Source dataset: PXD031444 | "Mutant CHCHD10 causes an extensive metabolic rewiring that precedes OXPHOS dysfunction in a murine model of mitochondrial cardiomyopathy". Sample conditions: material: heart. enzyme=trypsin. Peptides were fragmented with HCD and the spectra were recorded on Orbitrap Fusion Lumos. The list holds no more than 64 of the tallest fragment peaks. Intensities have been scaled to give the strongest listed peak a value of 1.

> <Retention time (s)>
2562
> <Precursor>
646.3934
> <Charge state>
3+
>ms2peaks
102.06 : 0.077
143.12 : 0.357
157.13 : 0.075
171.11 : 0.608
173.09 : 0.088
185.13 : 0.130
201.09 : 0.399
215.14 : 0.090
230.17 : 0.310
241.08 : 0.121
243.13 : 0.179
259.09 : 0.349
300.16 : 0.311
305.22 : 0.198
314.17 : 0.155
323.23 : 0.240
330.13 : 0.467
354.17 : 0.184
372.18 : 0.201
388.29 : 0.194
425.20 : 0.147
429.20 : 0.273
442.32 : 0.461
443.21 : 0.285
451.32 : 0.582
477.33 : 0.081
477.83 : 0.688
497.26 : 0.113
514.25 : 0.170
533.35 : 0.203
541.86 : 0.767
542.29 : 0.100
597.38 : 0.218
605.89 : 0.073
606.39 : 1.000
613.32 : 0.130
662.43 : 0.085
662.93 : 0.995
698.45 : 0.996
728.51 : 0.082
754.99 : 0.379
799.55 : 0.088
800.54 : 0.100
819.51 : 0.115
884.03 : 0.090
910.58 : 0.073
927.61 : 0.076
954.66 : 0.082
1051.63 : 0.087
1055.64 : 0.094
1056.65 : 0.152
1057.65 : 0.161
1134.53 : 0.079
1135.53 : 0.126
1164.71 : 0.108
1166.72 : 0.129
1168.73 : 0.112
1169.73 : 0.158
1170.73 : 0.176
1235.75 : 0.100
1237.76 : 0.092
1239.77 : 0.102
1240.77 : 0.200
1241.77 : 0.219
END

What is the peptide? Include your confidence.
- VAEELALEQAK[+304.2071]K[+304.2071] | very high, 99%

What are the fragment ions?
[(102.06, "imm E"), (143.12, "a2"), (157.13, "internal LA-CO"), (171.11, "b2"), (173.09, "internal AE-CO"), (185.13, "internal LA"), (201.09, "internal AE"), (215.14, "internal EL-CO"), (241.08, "internal EE-H2O"), (243.13, "internal EL"), (259.09, "internal EE"), (300.16, "b3"), (305.22, "tag ion"), (314.17, "internal ELA"), (330.13, "internal AEE"), (354.17, "internal EEL-H2O"), (372.18, "internal EEL"), (429.20, "b4"), (442.32, "y2 2+"), (443.21, "internal AEEL"), (451.32, "y1"), (477.83, "y3 2+"), (533.35, "y4-NH3 2+"), (541.86, "y4 2+"), (542.29, "b5"), (597.38, "y5-H2O 2+"), (606.39, "y5 2+"), (613.32, "b6"), (662.93, "y6 2+"), (698.45, "y7 2+"), (754.99, "y8 2+"), (819.51, "y9 2+"), (884.03, "y10 2+"), (954.66, "y3")]